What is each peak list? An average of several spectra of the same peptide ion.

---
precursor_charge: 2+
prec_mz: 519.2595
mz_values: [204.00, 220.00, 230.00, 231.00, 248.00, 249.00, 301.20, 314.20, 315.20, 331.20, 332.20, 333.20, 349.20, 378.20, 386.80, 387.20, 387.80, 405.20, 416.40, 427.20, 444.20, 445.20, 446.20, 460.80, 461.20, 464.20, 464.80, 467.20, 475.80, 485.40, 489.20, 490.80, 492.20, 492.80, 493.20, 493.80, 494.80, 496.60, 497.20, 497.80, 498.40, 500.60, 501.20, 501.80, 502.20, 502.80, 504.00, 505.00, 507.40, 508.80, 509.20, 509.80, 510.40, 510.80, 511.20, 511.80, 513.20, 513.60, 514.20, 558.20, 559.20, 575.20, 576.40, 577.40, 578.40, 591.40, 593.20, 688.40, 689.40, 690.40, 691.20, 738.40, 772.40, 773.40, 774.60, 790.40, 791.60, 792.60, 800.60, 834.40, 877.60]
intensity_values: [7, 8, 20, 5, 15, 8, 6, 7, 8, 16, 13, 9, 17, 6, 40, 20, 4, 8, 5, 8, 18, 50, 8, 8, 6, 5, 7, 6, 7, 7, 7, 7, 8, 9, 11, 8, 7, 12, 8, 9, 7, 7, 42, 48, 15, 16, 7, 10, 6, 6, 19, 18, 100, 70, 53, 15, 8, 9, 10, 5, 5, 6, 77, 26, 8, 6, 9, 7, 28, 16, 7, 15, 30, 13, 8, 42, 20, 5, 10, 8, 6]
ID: C[+57.0215]STIMLQGK
Match confidence: 99%
Modifications: carbamidomethylation on C1; Elemental formula: C42H76N12O14S2; Calculated mass: 1036.5045 Da; Intensity explained: 45%
Ions assigned: y2 at 204.00, a2 at 220.00, b2-H2O at 230.00, b2 at 248.00, y3-H2O at 314.20, y3-NH3 at 315.20, b3-H2O at 331.20, b3 at 349.20, b4-H2O at 444.20, y4 at 445.20, y4 M+1 at 446.20, precursor-H2O 2+ at 510.40, y5-NH3 at 559.20, b5-H2O at 575.20, y5 at 576.40, y5 M+1 at 577.40, b5 at 593.20, b6-H2O at 688.40, y6 at 689.40, y6 M+1 at 690.40, y7-H2O at 772.40, y7-H2O M+1 at 773.40, y7 at 790.40, y7 M+1 at 791.60, b7 at 834.40, y8 at 877.60

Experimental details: Material from Danio rerio was analysed. The fragmentation method was CID. Fragment masses are of low resolution, good to about 0.5 m/z.